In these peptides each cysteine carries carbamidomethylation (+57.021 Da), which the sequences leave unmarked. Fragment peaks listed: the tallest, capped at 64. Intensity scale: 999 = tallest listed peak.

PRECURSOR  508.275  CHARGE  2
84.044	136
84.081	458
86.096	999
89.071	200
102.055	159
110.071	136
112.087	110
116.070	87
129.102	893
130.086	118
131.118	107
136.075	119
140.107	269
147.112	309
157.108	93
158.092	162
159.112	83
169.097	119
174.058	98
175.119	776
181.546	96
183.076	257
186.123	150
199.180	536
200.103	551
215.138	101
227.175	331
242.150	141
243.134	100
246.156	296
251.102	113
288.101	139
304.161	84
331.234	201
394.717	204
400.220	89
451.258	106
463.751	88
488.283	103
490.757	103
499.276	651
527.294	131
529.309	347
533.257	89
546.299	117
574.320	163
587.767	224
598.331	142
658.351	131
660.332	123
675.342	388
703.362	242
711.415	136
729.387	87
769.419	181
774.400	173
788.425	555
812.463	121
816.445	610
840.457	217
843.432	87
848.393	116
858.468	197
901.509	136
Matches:
* AQLENEK[Propionyl]K	high, 90%
Mods: propionylation on K7
Explained intensity: 36%
Cleavages seen: 5 of 7
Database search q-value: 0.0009
Organism: Homo sapiens
Neutral mass: 1014.535 Da
Peak labels: 86.10: immonium L/I, 129.10: y1-H2O, 816.45: y6, 200.10: b2, 84.08: immonium K-NH3, 147.11: y1, 183.08: b2-NH3, 703.36: y5, 331.23: y2, 574.32: y4, 102.06: immonium E, 84.04: immonium E-H2O, 130.09: y1-NH3, 463.75: y7-H2O^2+

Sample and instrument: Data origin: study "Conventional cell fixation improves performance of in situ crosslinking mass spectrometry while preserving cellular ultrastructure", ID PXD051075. Organisms in this study: Escherichia coli and Homo sapiens. Experimental condition: strain: A549; material: cells; treatment: no fixation; dose: 1 mM labeling reagent; time: 30 min labeling; medium: Ham's F-12K with 10% FBS. Protease for the digest: trypsin. Spectra were recorded on Orbitrap Eclipse using HCD fragmentation.